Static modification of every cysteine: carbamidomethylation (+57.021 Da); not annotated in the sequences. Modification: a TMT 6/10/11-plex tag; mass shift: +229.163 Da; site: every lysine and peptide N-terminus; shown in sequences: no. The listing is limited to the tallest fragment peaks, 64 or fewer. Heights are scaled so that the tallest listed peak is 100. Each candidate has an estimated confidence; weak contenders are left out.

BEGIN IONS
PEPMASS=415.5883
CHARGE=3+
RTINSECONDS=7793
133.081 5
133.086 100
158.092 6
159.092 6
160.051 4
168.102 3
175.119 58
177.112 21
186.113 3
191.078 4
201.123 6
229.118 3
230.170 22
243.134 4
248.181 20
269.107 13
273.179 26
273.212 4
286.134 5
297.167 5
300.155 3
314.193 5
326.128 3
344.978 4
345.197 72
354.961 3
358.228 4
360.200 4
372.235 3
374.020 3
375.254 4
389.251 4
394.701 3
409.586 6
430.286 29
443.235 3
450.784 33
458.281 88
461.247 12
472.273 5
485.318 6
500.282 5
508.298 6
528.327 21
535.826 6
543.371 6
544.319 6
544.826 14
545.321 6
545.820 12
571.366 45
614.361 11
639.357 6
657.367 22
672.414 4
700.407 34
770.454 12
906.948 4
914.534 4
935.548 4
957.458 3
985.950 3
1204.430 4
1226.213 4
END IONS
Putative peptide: DLLELTRR [confident]
Error: -1.6 ppm | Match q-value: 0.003 | Observed mass: 1243.743 Da
Fragment matches:
y1-NH3 158.092
y1 175.119
intact tag 230.170
int(LE) 243.134
y4++ 273.179
y2-NH3 314.193
b1 345.197
precursor-H2O+++ 409.586
a2 430.286
y7++ 450.784
b2 458.281
int(ELTR) 500.282
y4-NH3 528.327
b7++ 535.826
a3 543.371
b3 571.366
y5-NH3 657.367
a4 672.414
b4 700.407
y6-NH3 770.454
b6 914.534

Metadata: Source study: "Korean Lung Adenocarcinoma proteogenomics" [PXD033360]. Species: Homo sapiens. Sample conditions: material: lung tissue; clinical group: never-smoker lung adenocarcinoma without EGFR or ALK alteration; extract: tryptic peptides, high-pH reversed-phase fraction, global proteome; fraction: 10. The protease used was trypsin. Precursors were fragmented using HCD; instrument: Q Exactive.